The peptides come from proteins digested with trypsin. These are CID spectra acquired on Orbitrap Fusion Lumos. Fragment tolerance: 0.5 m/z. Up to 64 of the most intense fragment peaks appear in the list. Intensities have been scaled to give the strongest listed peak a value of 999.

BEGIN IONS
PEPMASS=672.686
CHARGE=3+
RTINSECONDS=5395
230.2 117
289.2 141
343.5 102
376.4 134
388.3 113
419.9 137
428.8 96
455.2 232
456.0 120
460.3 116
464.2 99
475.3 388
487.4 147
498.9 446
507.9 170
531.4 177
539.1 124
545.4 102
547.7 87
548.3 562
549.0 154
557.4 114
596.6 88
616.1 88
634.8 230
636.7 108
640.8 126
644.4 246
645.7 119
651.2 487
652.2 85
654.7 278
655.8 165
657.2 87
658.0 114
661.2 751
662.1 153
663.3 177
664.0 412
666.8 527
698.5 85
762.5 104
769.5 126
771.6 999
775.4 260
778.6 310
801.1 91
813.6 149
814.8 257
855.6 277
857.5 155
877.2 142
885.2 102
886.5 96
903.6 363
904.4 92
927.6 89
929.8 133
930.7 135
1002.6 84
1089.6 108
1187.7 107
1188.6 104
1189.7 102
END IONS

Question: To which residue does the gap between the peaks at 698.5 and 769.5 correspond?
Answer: The match is alanine (A): gap 71.0, residue mass 71.0.

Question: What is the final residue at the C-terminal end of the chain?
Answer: Arginine, written R.

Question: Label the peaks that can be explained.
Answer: y2 (289.2); y4 (475.3); y5 (661.2); y6 (775.4); y7 (903.6); y8 (1002.6); y9 (1089.6); y9(2+) (545.4); b5 (698.5); b6 (769.5); b8 (927.6); b8(2+) (464.2); b9(2+) (507.9); b10(2+) (557.4); b13(2+) (771.6); y5-17 (644.4); y7-17 (886.5); b9-18(2+) (498.9); b10-18(2+) (548.3); b15-18(2+) (855.6); y3 or b2 (388.3); prec-18(3+) (666.8); y5 M+1 (662.1); y7 M+1 (904.4)

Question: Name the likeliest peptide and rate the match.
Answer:
* [TMT6plex]-ASPVNASASVQNWSVNR - confident, 99%

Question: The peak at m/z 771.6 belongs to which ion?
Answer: The peak at m/z 771.6 belongs to b13(2+), i.e. the first 13 residues (ASPVNASASVQNW), charge 2+.

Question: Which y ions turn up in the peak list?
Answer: y2, y4, y5, y6, y7, y8 and y9.

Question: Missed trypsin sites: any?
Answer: Zero.